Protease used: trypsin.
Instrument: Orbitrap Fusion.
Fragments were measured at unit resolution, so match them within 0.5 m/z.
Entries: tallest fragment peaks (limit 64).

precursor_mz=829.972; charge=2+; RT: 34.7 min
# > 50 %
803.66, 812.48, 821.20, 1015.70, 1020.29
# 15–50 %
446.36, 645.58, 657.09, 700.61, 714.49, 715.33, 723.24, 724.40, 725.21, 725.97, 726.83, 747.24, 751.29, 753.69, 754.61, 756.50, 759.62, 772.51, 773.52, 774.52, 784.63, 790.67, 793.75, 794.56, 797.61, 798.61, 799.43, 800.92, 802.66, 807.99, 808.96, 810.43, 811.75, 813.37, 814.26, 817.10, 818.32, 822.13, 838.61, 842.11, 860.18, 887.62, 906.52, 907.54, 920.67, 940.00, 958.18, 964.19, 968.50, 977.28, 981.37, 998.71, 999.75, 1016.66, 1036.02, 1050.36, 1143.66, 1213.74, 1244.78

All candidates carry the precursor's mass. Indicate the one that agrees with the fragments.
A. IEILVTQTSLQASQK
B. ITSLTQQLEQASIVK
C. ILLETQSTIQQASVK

B (ITSLTQQLEQASIVK). b and y ions with a match: 2 for A, 11 for B and 2 for C.

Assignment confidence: almost certain
Fragment matches: 446.36: y4+, 645.58: y6+, 723.24: y13++, 756.50: y7-H2O+, 772.51: b7+, 773.52: y14++, 774.52: y7+, 821.20: precursor-H2O++, 887.62: y8+, 1015.70: y9+, 1016.66: y9+ isotope, 1143.66: y10+, 1213.74: b11+, 1244.78: y11+